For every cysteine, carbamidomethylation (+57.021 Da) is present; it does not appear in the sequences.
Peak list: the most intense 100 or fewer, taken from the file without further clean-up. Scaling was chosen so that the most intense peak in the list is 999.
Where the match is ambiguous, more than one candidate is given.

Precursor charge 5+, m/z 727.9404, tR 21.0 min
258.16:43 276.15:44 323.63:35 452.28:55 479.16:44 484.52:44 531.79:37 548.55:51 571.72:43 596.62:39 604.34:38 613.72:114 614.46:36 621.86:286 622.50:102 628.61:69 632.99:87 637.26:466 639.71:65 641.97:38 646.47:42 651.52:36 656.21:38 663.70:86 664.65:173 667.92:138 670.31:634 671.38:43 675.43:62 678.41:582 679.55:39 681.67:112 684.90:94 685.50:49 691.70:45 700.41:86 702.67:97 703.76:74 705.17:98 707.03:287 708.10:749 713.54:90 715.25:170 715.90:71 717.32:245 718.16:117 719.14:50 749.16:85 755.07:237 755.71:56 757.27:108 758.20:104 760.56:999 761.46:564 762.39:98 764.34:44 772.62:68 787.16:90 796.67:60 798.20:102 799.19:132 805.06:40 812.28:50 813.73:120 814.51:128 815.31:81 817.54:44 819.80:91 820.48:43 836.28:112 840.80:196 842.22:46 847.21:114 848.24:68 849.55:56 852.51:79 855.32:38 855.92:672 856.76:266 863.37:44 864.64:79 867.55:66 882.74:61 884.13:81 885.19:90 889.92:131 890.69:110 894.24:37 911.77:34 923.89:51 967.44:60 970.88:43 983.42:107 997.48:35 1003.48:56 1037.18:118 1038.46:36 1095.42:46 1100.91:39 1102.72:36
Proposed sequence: DVM(ox)QNHLLQMLCLVAM(diox)EKPASTNSDDVRDEK [doubtful, 35%]
Observed mass: 3634.666 Da
Assigned peaks: 258.16 y2-H2O, 276.15 y2, 604.34 b5, 613.72 b10++, 646.47 y5, 670.31 b11++, 717.32 y13++, 836.28 b7-H2O, 967.44 b8, 1095.42 b9

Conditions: Organism(s): Homo sapiens. The sample: strain: HEK293T; material: Flag-immunopurified G6PD from cells; genotype: G6PD site-specific acetyl-lysine K403; extract: in-gel trypsin digest of G6PD band. The digestion used trypsin. The instrument was LTQ Orbitrap, and the fragmentation method was CID. Fragments were measured at unit resolution, so match them within 0.5 m/z.